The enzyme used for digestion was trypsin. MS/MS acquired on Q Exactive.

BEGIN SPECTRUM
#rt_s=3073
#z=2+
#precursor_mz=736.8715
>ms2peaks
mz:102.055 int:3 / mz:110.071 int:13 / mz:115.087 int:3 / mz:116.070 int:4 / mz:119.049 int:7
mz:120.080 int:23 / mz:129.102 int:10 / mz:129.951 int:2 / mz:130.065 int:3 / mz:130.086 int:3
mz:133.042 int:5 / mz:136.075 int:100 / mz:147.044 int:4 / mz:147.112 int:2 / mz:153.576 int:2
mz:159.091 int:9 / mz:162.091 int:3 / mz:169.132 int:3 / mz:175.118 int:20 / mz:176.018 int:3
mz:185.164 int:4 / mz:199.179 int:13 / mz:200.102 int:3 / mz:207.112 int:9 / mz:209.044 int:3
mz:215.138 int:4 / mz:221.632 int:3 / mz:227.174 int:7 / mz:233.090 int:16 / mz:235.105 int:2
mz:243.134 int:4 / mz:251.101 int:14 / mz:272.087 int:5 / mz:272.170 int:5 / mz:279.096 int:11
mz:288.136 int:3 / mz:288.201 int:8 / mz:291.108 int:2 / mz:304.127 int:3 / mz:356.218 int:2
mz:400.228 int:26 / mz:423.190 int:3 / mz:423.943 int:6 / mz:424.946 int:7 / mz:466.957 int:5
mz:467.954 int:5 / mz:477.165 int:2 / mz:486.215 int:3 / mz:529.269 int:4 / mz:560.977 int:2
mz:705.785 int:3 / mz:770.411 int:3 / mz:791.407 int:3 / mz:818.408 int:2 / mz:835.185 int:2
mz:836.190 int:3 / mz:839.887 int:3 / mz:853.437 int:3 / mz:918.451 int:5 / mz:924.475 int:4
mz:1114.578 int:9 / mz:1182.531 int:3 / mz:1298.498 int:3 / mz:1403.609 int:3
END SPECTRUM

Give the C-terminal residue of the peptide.
The residue is arginine (R).

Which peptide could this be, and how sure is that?
ILEEAM(ox)QLEPGAR - 99%

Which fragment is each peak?
imm E (102.06); y1 (175.12); a2 (199.18); b2 (227.17); b3 (356.22); y4 (400.23); y5 (529.27); y7 (770.41)